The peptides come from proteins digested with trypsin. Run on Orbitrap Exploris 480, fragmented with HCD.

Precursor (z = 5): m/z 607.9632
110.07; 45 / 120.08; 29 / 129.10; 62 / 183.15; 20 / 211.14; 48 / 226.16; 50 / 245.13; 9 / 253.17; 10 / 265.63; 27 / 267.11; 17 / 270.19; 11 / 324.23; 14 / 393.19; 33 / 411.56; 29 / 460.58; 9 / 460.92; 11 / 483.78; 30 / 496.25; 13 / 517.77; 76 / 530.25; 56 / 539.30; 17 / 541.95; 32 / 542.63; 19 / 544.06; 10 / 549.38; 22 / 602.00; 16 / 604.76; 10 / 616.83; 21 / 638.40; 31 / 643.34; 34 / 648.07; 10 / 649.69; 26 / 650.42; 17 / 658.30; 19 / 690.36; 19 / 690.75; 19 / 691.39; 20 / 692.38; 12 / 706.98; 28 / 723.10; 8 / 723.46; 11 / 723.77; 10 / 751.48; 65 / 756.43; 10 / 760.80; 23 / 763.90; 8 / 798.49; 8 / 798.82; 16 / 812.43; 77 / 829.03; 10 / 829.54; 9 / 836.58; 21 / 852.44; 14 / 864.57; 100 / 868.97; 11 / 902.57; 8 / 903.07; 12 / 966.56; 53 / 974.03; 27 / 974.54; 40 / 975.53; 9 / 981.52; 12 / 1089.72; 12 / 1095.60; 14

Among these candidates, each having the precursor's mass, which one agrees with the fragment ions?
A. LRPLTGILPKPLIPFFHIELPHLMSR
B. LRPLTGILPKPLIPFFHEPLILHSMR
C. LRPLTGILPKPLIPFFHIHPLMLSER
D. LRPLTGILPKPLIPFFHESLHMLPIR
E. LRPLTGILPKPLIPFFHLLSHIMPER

Answer: B (LRPLTGILPKPLIPFFHEPLILHSMR).

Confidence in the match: secure
Fragment matches:
b8	864.57
y13²⁺	812.43
b7	751.48
y4	530.25
y8	966.56
int PK	226.16
int PL	211.14
H immonium	110.07
y16²⁺ 13C	974.54
y5	643.34
y3	393.19
y13³⁺	541.95
b6	638.40
y8²⁺	483.78
F immonium	120.08
y10³⁺	411.56
b13²⁺	706.98
y4²⁺	265.63
y16²⁺	974.03
y16³⁺	649.69
b20³⁺	760.80
int PKPLI	549.38
a8	836.58
y10²⁺	616.83
int PL-CO	183.15
b18³⁺	690.75
int PFFHE	658.30
y11²⁺	690.36
int HE	267.11
b12²⁺	650.42
y9-H2O²⁺	539.30
b21³⁺ 13C	798.82
y9	1095.60
int ILP	324.23
y17³⁺	692.38
b10	1089.72
y14²⁺	868.97
b2	270.19
y11³⁺ 13C	460.92
b2-NH3	253.17
y6	756.43
b15²⁺	829.03
y11³⁺	460.58
int PF	245.13
b19³⁺	723.10
y12²⁺	763.90
b16²⁺	902.57
b21³⁺	798.49